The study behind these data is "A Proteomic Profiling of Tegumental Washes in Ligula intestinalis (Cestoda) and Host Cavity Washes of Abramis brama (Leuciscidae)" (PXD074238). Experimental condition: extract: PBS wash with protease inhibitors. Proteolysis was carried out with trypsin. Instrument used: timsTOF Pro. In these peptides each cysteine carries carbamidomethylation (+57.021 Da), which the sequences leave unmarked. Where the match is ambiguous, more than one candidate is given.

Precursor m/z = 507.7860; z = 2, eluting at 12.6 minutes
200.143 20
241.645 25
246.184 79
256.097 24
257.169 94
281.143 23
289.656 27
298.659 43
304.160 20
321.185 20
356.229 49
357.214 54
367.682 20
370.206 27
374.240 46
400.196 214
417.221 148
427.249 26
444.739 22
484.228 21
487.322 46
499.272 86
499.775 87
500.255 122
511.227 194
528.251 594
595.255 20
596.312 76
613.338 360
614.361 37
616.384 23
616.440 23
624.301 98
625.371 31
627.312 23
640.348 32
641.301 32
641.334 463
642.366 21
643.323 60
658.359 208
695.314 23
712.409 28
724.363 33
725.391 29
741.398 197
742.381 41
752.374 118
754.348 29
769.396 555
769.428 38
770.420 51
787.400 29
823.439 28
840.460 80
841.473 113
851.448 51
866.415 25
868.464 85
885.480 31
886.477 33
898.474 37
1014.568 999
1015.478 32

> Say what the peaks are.
- 246.184: y2 +VK
- 374.240: y3 +Q
- 487.322: y4 +L
- 400.196: b3 +RNE
- 528.251: b4 +Q
- 641.334: b5 +L
- 769.396: b6 +Q
- 868.464: b7 +V
- 356.229: y3-18
- 357.214: y3-17
- 840.460: y7-18
- 511.227: b4-17
- 624.301: b5-17
- 752.374: b6-17
- 851.448: b7-17
- 500.255: a4
- 613.338: a5
- 741.398: a6
- 499.272: p-17^2+
- 1014.568: p
- 370.206: int. QLQ
- 499.775: p-17^2+ isotope

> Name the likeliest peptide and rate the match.
RNEQLQVK, probability 0.98

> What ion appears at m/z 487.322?
That peak, m/z 487.322, is y4: the last 4 residues (LQVK), charge 1+.